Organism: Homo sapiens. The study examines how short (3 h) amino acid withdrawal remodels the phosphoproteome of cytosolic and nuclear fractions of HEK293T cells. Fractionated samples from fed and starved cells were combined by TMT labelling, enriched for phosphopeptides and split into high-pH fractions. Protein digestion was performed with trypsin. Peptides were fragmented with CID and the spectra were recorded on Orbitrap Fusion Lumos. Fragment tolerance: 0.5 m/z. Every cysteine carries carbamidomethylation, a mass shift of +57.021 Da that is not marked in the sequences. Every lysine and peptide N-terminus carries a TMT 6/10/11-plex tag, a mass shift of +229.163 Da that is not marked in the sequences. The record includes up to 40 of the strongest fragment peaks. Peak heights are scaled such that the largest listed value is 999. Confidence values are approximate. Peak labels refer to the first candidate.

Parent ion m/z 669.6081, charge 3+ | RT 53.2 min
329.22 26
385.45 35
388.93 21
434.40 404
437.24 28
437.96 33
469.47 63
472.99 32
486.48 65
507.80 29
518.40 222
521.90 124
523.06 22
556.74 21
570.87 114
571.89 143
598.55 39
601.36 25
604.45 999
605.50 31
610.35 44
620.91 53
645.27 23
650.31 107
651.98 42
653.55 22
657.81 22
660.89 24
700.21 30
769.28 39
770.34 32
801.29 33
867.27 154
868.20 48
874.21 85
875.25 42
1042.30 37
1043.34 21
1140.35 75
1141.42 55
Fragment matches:
434.40  y7(2+)
518.40  y9(2+)
867.27  y7
521.90  b8-H3PO4(2+)
570.87  b8(2+)
650.31  y11(2+)
874.21  b6-H3PO4
1140.35  b8
1141.42  b8+i
868.20  y7+i
875.25  b6-H3PO4+i
329.22  b1
601.36  y11-H3PO4(2+)
Top candidate: VPDS(ph)PS(ph)PAPS(ph)LEEGR
Certainty: probable
Modified residues: phosphorylation on S4, phosphorylation on S6 and phosphorylation on S10; Chemical formula: C73[13C]4H127N19[15N]O36P3; Precursor mass error: -0.7 ppm; Intensity explained: 43%; Protein match: Dachshund homolog 1 (DACH1, Q9UI36); Position in protein: 488-502; Species: Homo sapiens; Neutral mass: 2005.802 Da; Order not shown by the fragments: P2-S4, P5-S6, P7-A8, P9-R15